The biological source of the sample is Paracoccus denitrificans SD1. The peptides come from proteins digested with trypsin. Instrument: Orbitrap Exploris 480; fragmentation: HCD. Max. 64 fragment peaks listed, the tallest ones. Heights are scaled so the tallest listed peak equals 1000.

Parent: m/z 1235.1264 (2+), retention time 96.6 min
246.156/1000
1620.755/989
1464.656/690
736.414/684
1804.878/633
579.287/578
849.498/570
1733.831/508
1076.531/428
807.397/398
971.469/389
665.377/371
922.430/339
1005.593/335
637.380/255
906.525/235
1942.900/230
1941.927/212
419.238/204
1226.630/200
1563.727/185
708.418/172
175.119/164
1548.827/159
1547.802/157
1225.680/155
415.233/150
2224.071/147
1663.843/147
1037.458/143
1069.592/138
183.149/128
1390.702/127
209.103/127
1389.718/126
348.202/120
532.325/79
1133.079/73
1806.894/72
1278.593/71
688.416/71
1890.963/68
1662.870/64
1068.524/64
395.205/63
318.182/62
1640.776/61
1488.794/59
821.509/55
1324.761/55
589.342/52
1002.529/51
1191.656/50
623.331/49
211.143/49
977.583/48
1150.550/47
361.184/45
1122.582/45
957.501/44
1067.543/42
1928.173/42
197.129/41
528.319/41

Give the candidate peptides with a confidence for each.
FGLPIHAIGVGEQIDDLDAFDAR - 99%

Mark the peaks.
175.119 y1; 246.156 y2; 361.184 y3; 579.287 y5; 807.397 y7; 922.430 y8; 1037.458 y9; 1150.550 y10; 1278.593 y11; 1464.656 y13; 1563.727 y14; 1620.755 y15; 1733.831 y16; 1804.878 y17; 1941.927 y18; 971.469 y18²⁺; 1076.531 y20²⁺; 1133.079 y21²⁺; 318.182 b3; 415.233 b4; 528.319 b5; 665.377 b6; 736.414 b7; 849.498 b8; 906.525 b9; 1005.593 b10; 1191.656 b12; 1547.802 b15; 1662.870 b16; 1890.963 b18; 2224.071 b21; 1067.543 y20-H2O²⁺; 637.380 a6; 708.418 a7; 183.149 int. LP-CO; 209.103 int. HA; 211.143 int. LP; 348.202 int. PIH; 419.238 int. PIHA; 532.325 int. PIHAI; 589.342 int. PIHAIG

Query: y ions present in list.
y1, y2, y3, y5, y7, y8, y9, y10, y11, y13, y14, y15, y16, y17, y18, y20 and y21.

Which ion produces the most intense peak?
Peak at m/z 246.156, assigned y2: the last 2 residues (AR), charge 1+.

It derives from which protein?
Signal recognition particle receptor FtsY (ftsY, A1B3C1), residues 313 to 335.

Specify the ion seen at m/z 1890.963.
The peak at m/z 1890.963 is assigned to b18, which represents the first 18 residues (FGLPIHAIGVGEQIDDLD), charge 1+.